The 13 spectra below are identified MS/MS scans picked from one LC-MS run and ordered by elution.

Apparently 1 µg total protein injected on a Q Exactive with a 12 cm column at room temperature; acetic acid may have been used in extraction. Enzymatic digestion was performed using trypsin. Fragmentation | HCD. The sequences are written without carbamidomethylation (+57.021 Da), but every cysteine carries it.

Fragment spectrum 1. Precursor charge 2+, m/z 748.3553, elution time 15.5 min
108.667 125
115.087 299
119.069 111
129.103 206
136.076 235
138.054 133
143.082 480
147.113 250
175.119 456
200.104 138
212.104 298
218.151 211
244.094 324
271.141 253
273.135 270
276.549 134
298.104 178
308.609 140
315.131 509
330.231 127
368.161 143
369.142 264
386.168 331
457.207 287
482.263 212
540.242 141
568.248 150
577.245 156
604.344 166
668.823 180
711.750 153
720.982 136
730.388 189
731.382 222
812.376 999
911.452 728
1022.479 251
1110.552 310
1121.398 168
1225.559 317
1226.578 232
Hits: {"AAQDAQVGGTDTYAK": "99%"}
Molecular formula: C62H98N18O25
Calculated mass: 1494.6951 Da
Assigned peaks: 147.113 = y1; 218.151 = y2; 482.263 = y4; 812.376 = y8; 911.452 = y9; 1110.552 = y11; 143.082 = b2; 271.141 = b3; 386.168 = b4; 457.207 = b5; 129.103 = y1-H2O; 1022.479 = y10-NH3; 368.161 = b4-H2O; 369.142 = b4-NH3; 115.087 = a2; 200.104 = internal AQ; 244.094 = internal QD; 315.131 = internal AQD; 136.076 = immonium Y

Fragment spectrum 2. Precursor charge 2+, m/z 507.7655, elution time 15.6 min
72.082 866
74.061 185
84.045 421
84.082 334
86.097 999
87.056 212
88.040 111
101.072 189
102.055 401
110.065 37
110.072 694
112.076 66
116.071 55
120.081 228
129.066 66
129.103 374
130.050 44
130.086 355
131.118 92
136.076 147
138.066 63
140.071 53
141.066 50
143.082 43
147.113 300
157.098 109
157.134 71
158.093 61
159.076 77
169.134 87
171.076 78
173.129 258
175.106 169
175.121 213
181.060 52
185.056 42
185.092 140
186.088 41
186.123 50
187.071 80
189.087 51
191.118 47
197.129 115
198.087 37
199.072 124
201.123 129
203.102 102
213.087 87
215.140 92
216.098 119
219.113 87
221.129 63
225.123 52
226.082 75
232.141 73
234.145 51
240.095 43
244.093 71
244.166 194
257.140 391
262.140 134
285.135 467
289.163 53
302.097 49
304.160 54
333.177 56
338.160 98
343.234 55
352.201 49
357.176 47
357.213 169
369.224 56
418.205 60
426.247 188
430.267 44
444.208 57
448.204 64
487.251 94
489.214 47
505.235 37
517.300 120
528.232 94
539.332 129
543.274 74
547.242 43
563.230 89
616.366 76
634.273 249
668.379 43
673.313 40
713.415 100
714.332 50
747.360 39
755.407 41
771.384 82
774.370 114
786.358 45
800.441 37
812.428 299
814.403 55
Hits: {"TTGSELGPPR": "99%"}
Molecular formula: C42H71N13O16
Calculated mass: 1013.5142 Da
Assigned peaks: 175.121 = y1; 369.224 = y3; 426.247 = y4; 539.332 = y5; 668.379 = y6; 755.407 = y7; 812.428 = y8; 203.102 = b2; 158.093 = y1-NH3; 352.201 = y3-NH3; 185.092 = b2-H2O; 74.061 = a1; 175.106 = a2; 84.045 = immonium E-H2O; 86.097 = immonium L/I; 102.055 = immonium E
Probable co-eluting peptide: KEGEVENVADDADK (3+, m/z 506.90): 147.113 = y1; 262.140 = y2; 333.177 = y3; 444.208 = b4; 448.204 = y4; 563.230 = y5; 634.273 = y6

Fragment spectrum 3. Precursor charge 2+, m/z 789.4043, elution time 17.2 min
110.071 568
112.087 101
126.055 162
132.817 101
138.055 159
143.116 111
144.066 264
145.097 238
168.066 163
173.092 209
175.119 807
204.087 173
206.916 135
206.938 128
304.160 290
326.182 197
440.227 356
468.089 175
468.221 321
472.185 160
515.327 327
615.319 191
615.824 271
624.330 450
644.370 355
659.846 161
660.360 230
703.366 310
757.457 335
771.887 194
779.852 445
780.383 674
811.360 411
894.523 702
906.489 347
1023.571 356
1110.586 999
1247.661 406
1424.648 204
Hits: {"TASAHSEHLEQVIR": "99%"}
Molecular formula: C66H108N22O23
Calculated mass: 1576.7958 Da
Assigned peaks: 175.119 = y1; 515.327 = y4; 644.370 = y5; 757.457 = y6; 894.523 = y7; 1023.571 = y8; 1110.586 = y9; 1247.661 = y10; 624.330 = y10^2; 659.846 = y11^2; 703.366 = y12^2; 173.092 = b2; 468.221 = b5; 615.319 = y10-H2O^2; 615.824 = y10-NH3^2; 145.097 = a2; 440.227 = a5; 110.071 = immonium H; 112.087 = immonium R-NH3

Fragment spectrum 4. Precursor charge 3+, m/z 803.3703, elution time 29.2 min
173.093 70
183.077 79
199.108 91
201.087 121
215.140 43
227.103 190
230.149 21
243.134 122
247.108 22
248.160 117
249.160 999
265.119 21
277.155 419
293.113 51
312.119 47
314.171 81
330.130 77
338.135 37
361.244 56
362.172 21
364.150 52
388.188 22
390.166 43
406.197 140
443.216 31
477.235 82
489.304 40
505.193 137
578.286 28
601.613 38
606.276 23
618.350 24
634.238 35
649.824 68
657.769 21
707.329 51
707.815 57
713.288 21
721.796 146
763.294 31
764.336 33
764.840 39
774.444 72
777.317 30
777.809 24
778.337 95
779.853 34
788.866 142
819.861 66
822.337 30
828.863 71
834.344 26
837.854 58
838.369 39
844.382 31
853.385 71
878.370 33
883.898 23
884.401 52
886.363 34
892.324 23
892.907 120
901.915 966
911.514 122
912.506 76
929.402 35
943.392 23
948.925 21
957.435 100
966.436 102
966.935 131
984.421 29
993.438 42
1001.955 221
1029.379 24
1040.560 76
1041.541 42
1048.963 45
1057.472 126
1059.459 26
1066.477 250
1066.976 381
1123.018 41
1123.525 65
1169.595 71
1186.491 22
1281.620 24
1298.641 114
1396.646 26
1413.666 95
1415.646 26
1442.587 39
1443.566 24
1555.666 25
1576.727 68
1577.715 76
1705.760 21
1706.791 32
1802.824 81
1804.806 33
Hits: {"YLEAEPEYDEEEHREQITK": "99%"}
Molecular formula: C104H154N26O40
Calculated mass: 2407.0816 Da
Assigned peaks: 248.160 = y2; 361.244 = y3; 489.304 = y4; 618.350 = y5; 774.444 = y6; 911.514 = y7; 1040.560 = y8; 1169.595 = y9; 1298.641 = y10; 649.824 = y10^2; 1413.666 = y11; 707.329 = y11^2; 1576.727 = y12; 788.866 = y12^2; 1705.760 = y13; 853.385 = y13^2; 1802.824 = y14; 901.915 = y14^2; 966.436 = y15^2; 1001.955 = y16^2; 1066.477 = y17^2; 1123.018 = y18^2; 277.155 = b2; 406.197 = b3; 477.235 = b4; 606.276 = b5; 230.149 = y2-H2O; 1281.620 = y10-NH3; 1396.646 = y11-NH3; 779.853 = y12-H2O^2; 844.382 = y13-H2O^2; 892.907 = y14-H2O^2; 957.435 = y15-H2O^2; 993.438 = y16-NH3^2; 1057.472 = y17-H2O^2; 388.188 = b3-H2O; 249.160 = a2; 578.286 = a5; 173.093 = internal EA-CO; 183.077 = internal EA-H2O; 199.108 = internal EP-CO; 201.087 = internal EA; 215.140 = internal IT; 227.103 = internal EP; 243.134 = internal LE; 265.119 = internal EY-CO; 293.113 = internal EY; 312.119 = internal EAE-H2O; 314.171 = internal LEA; 330.130 = internal EAE; 390.166 = internal PEY; 443.216 = internal LEAE; 505.193 = internal PEYD; 634.238 = internal PEYDE; 966.935 = y15^2 M+1; 1066.976 = y17^2 M+1; 1123.525 = y18^2 M+1

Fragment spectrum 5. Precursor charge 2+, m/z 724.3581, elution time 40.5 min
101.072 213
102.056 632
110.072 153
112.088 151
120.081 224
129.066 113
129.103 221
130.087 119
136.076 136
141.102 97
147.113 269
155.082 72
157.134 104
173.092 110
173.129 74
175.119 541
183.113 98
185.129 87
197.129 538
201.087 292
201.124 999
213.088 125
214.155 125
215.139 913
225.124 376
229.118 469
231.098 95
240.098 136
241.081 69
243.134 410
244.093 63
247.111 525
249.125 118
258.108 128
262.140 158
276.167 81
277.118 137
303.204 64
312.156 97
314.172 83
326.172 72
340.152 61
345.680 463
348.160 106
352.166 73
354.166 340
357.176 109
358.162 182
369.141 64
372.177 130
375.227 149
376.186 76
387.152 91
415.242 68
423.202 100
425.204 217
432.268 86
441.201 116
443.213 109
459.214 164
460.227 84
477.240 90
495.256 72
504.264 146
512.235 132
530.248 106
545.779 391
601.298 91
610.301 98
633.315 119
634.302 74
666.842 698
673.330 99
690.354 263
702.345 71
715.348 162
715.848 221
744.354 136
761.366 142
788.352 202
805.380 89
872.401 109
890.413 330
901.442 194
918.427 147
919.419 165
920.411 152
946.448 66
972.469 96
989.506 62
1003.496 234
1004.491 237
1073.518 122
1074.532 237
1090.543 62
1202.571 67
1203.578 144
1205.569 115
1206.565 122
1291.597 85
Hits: {"DLETALDEETRR": "99%"}
Molecular formula: C58H98N18O25
Calculated mass: 1446.6951 Da
Assigned peaks: 175.119 = y1; 432.268 = y3; 690.354 = y5; 805.380 = y6; 989.506 = y8; 495.256 = y8^2; 1090.543 = y9; 545.779 = y9^2; 610.301 = y10^2; 666.842 = y11^2; 229.118 = b2; 358.162 = b3; 459.214 = b4; 530.248 = b5; 415.242 = y3-NH3; 673.330 = y5-NH3; 788.352 = y6-NH3; 901.442 = y7-NH3; 972.469 = y8-NH3; 1073.518 = y9-NH3; 1202.571 = y10-NH3; 601.298 = y10-H2O^2; 340.152 = b3-H2O; 441.201 = b4-H2O; 512.235 = b5-H2O; 201.124 = a2; 715.348 = p-H2O^2; 715.848 = p-NH3^2; 102.056 = immonium E; 112.088 = immonium R-NH3

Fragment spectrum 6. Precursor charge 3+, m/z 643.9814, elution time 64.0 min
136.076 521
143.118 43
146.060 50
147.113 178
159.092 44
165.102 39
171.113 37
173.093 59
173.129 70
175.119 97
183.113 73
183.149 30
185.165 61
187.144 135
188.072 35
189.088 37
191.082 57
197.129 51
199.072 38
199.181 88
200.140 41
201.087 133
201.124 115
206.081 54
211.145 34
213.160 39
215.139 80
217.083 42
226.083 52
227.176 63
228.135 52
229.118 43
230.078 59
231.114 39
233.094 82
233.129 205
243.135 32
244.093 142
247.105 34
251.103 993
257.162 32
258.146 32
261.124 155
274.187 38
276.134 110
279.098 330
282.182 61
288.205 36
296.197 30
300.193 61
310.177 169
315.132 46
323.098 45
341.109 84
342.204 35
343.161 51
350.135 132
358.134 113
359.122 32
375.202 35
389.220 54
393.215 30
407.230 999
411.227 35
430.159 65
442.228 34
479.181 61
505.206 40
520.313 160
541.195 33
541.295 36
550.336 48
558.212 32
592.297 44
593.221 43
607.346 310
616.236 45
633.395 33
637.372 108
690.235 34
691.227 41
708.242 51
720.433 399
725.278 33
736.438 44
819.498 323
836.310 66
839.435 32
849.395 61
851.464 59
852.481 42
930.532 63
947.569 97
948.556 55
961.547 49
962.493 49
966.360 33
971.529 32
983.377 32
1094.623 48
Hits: {"DYAENDQFQVLSLPYK": "99%"}
Molecular formula: C88H128N20O29
Calculated mass: 1928.9156 Da
Assigned peaks: 147.113 = y1; 310.177 = y2; 407.230 = y3; 520.313 = y4; 607.346 = y5; 720.433 = y6; 819.498 = y7; 1094.623 = y9; 279.098 = b2; 350.135 = b3; 479.181 = b4; 593.221 = b5; 708.242 = b6; 836.310 = b7; 983.377 = b8; 389.220 = y3-H2O; 930.532 = y8-NH3; 690.235 = b6-H2O; 691.227 = b6-NH3; 251.103 = a2; 173.093 = internal AE-CO; 173.129 = internal LS-CO; 183.113 = internal LS-H2O; 183.149 = internal LP-CO; 185.165 = internal VL-CO; 200.140 = internal QV-CO; 201.087 = internal AE; 201.124 = internal LS; 211.145 = internal LP; 213.160 = internal VL; 226.083 = internal EN-H2O; 228.135 = internal QV; 230.078 = internal ND; 233.129 = internal PY-CO; 244.093 = internal EN; 261.124 = internal PY; 276.134 = internal QF; 282.182 = internal VLS-H2O; 300.193 = internal VLS; 315.132 = internal AEN; 341.109 = internal END-H2O; 358.134 = internal NDQ; 359.122 = internal END; 375.202 = internal FQV; 430.159 = internal AEND; 505.206 = internal NDQF; 136.076 = immonium Y

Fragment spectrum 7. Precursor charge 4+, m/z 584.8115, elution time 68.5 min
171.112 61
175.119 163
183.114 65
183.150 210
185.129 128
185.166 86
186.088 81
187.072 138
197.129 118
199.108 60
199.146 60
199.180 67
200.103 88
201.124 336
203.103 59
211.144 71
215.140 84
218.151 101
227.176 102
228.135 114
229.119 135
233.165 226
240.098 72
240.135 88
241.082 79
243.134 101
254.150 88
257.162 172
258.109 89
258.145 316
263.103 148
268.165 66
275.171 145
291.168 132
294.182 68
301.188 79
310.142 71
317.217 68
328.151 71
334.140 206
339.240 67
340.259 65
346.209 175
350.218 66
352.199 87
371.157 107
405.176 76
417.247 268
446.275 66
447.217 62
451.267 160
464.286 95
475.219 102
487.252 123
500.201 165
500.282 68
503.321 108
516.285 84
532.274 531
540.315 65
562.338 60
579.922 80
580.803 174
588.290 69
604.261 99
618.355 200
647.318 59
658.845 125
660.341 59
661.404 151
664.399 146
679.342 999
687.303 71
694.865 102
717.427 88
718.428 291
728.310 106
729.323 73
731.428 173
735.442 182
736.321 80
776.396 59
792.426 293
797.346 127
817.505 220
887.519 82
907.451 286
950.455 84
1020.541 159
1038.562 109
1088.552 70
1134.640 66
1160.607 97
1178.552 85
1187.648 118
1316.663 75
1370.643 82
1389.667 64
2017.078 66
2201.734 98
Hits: {"VGPITLHVPSGEELDIFDAAQK": "99%"}
Molecular formula: C105H166N26O34
Calculated mass: 2335.2060 Da
Assigned peaks: 275.171 = y2; 346.209 = y3; 417.247 = y4; 532.274 = y5; 679.342 = y6; 792.426 = y7; 907.451 = y8; 1020.541 = y9; 254.150 = b3; 718.428 = b7; 817.505 = b8; 1187.648 = b12; 658.845 = b13^2; 257.162 = y2-H2O; 258.145 = y2-NH3; 258.109 = internal DAA; 268.165 = internal GPI; 334.140 = internal FDA; 350.218 = internal LHV; 352.199 = internal TLH; 371.157 = internal PSGE; 405.176 = internal FDAA; 451.267 = internal TLHV; 500.201 = internal PSGEE; 562.338 = internal PITLH; 661.404 = internal PITLHV

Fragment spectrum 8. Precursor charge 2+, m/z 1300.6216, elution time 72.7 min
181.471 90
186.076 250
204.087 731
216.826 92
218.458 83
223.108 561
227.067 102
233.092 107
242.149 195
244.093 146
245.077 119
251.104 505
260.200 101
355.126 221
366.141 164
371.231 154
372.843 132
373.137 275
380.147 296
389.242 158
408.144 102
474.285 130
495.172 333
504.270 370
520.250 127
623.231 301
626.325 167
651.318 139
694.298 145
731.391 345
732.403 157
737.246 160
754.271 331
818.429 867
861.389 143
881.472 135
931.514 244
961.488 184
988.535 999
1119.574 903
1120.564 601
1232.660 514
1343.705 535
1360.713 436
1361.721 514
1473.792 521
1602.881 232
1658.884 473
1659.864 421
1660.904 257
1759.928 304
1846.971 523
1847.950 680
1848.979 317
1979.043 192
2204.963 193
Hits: {"SYEDQMSTGQIQIMGLSNLDELK": "99%"}
Molecular formula: C109H178N28O41S2
Calculated mass: 2599.2146 Da
Assigned peaks: 260.200 = y2; 389.242 = y3; 504.270 = y4; 731.391 = y6; 818.429 = y7; 931.514 = y8; 988.535 = y9; 1119.574 = y10; 1232.660 = y11; 1360.713 = y12; 1473.792 = y13; 1658.884 = y15; 1759.928 = y16; 1846.971 = y17; 251.104 = b2; 380.147 = b3; 495.172 = b4; 623.231 = b5; 754.271 = b6; 371.231 = y3-H2O; 1343.705 = y12-NH3; 233.092 = b2-H2O; 737.246 = b6-NH3; 223.108 = a2; 227.067 = internal ED-H2O; 242.149 = internal QI; 244.093 = internal DQ; 245.077 = internal ED; 355.126 = internal EDQ-H2O; 373.137 = internal EDQ; 408.144 = internal YED; 1361.721 = y12 M+1

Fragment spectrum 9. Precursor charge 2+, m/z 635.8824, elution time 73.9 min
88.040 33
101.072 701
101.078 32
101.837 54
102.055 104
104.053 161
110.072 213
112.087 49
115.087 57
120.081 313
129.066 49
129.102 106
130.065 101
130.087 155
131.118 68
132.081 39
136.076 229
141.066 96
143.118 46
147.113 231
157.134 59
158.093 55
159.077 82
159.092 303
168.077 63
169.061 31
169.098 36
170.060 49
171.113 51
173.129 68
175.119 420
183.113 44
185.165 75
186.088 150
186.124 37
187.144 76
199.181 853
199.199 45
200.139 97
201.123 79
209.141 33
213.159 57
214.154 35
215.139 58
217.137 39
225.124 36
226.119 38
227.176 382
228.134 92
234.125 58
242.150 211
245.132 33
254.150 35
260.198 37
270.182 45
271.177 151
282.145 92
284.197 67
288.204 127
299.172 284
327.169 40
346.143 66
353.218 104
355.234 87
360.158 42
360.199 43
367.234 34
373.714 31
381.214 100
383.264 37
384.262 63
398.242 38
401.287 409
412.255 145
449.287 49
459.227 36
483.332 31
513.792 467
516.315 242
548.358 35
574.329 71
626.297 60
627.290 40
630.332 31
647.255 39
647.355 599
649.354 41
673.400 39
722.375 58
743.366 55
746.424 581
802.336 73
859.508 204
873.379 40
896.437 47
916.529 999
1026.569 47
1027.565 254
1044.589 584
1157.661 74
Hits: {"ILQGLVMDILR": "99%"}
Molecular formula: C57H103N15O15S
Calculated mass: 1269.7479 Da
Assigned peaks: 175.119 = y1; 288.204 = y2; 401.287 = y3; 516.315 = y4; 647.355 = y5; 746.424 = y6; 373.714 = y6^2; 859.508 = y7; 916.529 = y8; 1044.589 = y9; 227.176 = b2; 355.234 = b3; 412.255 = b4; 158.093 = y1-NH3; 271.177 = y2-NH3; 384.262 = y3-NH3; 630.332 = y5-NH3; 1026.569 = y9-H2O; 1027.565 = y9-NH3; 513.792 = y9-H2O^2; 199.181 = a2; 143.118 = internal GL-CO; 171.113 = internal GL; 185.165 = internal LV-CO; 186.088 = internal QG; 213.159 = internal LV; 214.154 = internal LQ-CO; 242.150 = internal LQ; 270.182 = internal GLV; 299.172 = internal LQG; 346.143 = internal VMD; 360.158 = internal MDI; 398.242 = internal QGLV; 459.227 = internal LVMD; 88.040 = immonium D; 101.072 = immonium Q; 104.053 = immonium M; 112.087 = immonium R-NH3

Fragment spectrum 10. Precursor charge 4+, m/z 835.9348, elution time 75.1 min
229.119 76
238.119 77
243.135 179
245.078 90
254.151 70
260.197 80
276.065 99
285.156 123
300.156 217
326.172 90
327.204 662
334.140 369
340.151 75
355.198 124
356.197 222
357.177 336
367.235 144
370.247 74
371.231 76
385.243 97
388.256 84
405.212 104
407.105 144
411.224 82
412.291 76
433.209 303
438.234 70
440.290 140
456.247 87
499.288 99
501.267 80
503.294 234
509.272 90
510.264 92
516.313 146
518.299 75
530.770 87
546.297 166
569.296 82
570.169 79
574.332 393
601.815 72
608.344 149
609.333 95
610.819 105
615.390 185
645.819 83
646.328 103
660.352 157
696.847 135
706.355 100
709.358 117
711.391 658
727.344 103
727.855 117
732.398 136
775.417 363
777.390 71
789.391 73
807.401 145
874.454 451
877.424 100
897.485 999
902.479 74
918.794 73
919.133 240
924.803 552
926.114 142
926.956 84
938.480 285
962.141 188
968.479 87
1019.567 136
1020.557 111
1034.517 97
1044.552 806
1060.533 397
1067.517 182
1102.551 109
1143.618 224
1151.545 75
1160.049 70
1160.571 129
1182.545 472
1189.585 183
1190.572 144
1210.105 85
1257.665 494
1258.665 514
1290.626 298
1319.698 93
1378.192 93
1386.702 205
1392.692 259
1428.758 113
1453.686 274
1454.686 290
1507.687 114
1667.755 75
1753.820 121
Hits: {"IVNLEPGTVVDHTIVSNVYTEWYHASAVAR": "99%"}
Molecular formula: C151H230N40O46
Calculated mass: 3339.6888 Da
Assigned peaks: 503.294 = y5; 574.332 = y6; 711.391 = y7; 356.197 = y7^2; 874.454 = y8; 1060.533 = y9; 530.770 = y9^2; 1189.585 = y10; 1290.626 = y11; 645.819 = y11^2; 1453.686 = y12; 727.344 = y12^2; 1753.820 = y15; 877.424 = y15^2; 926.956 = y16^2; 1102.551 = y19^2; 1160.049 = y20^2; 1386.702 = y25^2; 924.803 = y25^3; 327.204 = b3; 440.290 = b4; 1151.545 = y20-NH3^2; 1378.192 = y25-NH3^2; 1257.665 = b12-NH3; 412.291 = a4; 355.198 = internal PGTV; 357.177 = internal NLE; 456.247 = internal VNLE; 569.296 = internal PGTVVD; 1258.665 = b12-NH3 M+1; 1454.686 = y12 M+1

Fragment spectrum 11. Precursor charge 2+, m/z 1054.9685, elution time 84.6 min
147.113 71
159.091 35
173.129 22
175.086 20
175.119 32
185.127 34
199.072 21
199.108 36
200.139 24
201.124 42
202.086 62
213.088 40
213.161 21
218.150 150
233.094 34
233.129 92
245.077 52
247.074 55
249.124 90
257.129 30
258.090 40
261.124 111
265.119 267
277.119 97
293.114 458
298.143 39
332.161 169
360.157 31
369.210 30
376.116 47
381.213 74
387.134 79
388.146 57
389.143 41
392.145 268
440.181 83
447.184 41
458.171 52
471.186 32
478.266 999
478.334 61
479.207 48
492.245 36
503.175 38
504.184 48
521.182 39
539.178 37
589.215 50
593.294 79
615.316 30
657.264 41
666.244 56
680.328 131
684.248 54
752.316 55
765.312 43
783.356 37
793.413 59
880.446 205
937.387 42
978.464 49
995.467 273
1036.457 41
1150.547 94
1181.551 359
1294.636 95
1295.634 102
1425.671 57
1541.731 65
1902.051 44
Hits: {"YEFEDMLWDSLSDPYAK": "99%"}
Molecular formula: C97H133N19O32S
Calculated mass: 2107.9085 Da
Assigned peaks: 147.113 = y1; 218.150 = y2; 381.213 = y3; 478.266 = y4; 593.294 = y5; 680.328 = y6; 793.413 = y7; 880.446 = y8; 995.467 = y9; 1181.551 = y10; 1294.636 = y11; 1425.671 = y12; 293.114 = b2; 440.181 = b3; 684.248 = b5; 200.139 = y2-H2O; 201.124 = y2-NH3; 666.244 = b5-H2O; 265.119 = a2; 213.088 = internal DP; 233.129 = internal PY-CO; 245.077 = internal ED; 247.074 = internal DM; 249.124 = internal EF-CO; 261.124 = internal PY; 277.119 = internal EF; 332.161 = internal PYA; 360.157 = internal DML; 376.116 = internal EDM; 392.145 = internal FED; 159.091 = immonium W; 1295.634 = y11 M+1

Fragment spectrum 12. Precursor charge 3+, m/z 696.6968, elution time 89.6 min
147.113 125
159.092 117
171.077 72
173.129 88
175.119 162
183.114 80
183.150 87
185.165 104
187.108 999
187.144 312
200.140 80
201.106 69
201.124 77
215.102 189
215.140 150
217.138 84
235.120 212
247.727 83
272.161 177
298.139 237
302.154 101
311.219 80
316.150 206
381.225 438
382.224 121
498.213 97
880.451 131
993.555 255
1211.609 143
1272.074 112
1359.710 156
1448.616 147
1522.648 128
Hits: {"DVTLGMLFSMINNTGLPHK": "90%"}
Molecular formula: C92H150N24O27S2
Calculated mass: 2087.0544 Da
Assigned peaks: 147.113 = y1; 381.225 = y3; 880.451 = y8; 993.555 = y9; 1211.609 = y11; 215.102 = b2; 316.150 = b3; 298.139 = b3-H2O; 187.108 = a2; 173.129 = internal VT-CO; 183.114 = internal VT-H2O; 187.144 = internal TL-CO; 201.124 = internal VT; 215.140 = internal TL; 235.120 = internal PH; 272.161 = internal TLG; 302.154 = internal LGM

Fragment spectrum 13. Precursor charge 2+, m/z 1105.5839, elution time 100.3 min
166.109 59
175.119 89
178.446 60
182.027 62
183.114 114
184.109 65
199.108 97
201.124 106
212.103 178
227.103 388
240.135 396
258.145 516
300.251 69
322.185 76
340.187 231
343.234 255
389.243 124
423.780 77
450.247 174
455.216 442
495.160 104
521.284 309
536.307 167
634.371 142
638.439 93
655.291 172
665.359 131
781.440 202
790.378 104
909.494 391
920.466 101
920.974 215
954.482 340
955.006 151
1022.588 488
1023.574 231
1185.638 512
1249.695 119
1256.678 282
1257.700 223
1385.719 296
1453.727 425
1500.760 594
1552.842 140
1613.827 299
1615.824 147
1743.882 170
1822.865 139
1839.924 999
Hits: {"LSGLPELDEAYIQFLAGAFR": "99%"}
Molecular formula: C103H156N24O30
Calculated mass: 2209.1419 Da
Assigned peaks: 175.119 = y1; 322.185 = y2; 450.247 = y4; 521.284 = y5; 634.371 = y6; 781.440 = y7; 909.494 = y8; 1022.588 = y9; 1185.638 = y10; 1256.678 = y11; 1385.719 = y12; 1500.760 = y13; 1613.827 = y14; 1839.924 = y16; 920.466 = y16^2; 201.124 = b2; 258.145 = b3; 954.482 = b9; 183.114 = b2-H2O; 240.135 = b3-H2O; 1743.882 = b16-NH3; 199.108 = internal PE-CO; 227.103 = internal PE; 340.187 = internal LPE; 455.216 = internal PELD; 655.291 = internal PELDEA; 920.974 = y16^2 M+1